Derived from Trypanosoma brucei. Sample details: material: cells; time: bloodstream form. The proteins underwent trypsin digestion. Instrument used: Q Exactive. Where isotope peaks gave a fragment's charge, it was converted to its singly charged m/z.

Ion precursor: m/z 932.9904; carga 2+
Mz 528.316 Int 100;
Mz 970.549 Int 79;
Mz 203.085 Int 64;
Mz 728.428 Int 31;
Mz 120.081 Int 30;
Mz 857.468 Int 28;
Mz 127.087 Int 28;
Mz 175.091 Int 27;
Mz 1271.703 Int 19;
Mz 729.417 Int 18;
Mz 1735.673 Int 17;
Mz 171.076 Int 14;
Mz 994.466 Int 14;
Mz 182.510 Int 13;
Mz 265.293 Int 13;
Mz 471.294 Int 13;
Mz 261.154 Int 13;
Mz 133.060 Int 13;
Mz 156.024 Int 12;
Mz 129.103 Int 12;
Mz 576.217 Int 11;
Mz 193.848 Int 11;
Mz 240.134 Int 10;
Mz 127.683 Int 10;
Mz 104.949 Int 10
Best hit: AMIDYSTILESIGPLNK
Estimated confidence: very high, 99%
Other possibilities: none
Mods: none; Molecular formula: C83H137N19O27S; Calculated mass: 1863.9652 Da; Intensity explained: 63%; Cleavages seen: 8 of 16; Species: Trypanosoma brucei; Measured neutral mass: 1863.966 Da
Explained peaks: 129.103 = y1-H2O | 175.091 = a2 | 203.085 = b2 | 261.154 = y2 | 471.294 = y4 | 528.316 = y5 | 728.428 = y7 | 857.468 = y8 | 970.549 = y9 | 1271.703 = y12